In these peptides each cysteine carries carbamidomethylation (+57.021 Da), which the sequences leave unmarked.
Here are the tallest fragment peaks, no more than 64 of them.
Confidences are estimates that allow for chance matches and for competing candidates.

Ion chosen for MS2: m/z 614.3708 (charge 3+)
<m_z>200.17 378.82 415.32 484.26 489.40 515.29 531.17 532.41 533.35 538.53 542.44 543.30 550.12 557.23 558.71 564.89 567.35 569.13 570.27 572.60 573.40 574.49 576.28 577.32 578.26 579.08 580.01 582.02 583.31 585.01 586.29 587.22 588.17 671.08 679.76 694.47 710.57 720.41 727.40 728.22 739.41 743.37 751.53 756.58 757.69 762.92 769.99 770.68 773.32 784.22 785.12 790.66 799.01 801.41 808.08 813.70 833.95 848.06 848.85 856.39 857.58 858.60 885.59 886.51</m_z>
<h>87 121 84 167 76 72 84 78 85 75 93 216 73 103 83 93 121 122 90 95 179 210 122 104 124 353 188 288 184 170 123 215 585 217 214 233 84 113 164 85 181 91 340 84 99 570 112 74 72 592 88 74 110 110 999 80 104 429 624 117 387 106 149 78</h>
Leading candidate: VLRDPIYVEVRLLQK [very high]
Elemental formula: C85H145N23O22
Mass error: -1.6 ppm
Intensity explained: 25%
Bonds covered: 8 of 14
Annotated peaks: b9++ at 543.30; y9++ at 574.49; y11++ at 679.76; b6 at 694.47; b12++ at 727.40; y6 at 756.58; b13++ at 784.22; b14++ at 848.06; b7 at 857.58; b7 13C at 858.60; y7 at 885.59; y7 13C at 886.51

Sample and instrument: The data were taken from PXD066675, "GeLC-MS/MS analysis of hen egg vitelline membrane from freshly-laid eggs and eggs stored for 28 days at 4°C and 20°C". Organism(s): Gallus gallus. Cleaved with trypsin. Measured on LTQ Orbitrap Velos. Fragment masses are of low resolution, good to about 0.5 m/z.